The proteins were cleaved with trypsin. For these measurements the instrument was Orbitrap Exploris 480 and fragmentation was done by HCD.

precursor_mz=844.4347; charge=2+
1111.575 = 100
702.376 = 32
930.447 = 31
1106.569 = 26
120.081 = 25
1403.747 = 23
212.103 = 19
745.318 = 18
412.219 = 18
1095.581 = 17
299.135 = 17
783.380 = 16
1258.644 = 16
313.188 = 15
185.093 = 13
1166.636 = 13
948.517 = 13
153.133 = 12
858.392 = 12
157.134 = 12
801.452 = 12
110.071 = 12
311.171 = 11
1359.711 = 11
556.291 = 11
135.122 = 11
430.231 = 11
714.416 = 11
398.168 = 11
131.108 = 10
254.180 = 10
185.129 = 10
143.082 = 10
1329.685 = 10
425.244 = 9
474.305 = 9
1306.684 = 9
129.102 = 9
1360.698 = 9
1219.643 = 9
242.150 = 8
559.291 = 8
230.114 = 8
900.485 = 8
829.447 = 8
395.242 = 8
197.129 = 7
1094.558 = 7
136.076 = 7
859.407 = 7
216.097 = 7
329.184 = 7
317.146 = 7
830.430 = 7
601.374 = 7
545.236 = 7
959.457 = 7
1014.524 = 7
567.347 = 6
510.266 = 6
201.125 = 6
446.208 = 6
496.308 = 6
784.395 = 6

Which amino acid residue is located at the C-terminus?
Lysine, i.e. K.

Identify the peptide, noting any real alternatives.
LSQTFPNADFAEITK(+6)
Certainty: very high
Next best: n/a

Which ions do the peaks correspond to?
Imm-F (120.081); y1-H2O+ (135.122); y1+ (153.133); b2+ (201.125); y2+ (254.180); internal-SQT-H2O (299.135); b3-H2O+ (311.171); internal-SQT (317.146); b3+ (329.184); internal-PNAD (398.168); b4-H2O+ (412.219); b4+ (430.231); y4+ (496.308); internal-PNADF (545.236); y10++ (556.291); b5-H2O+ (559.291); y5+ (567.347); y6+ (714.416); y7+ (829.447); y8+ (900.485); y9+ (1014.524); y10-NH3+ (1094.558); y10+ (1111.575); y11+ (1258.644)

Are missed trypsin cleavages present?
None.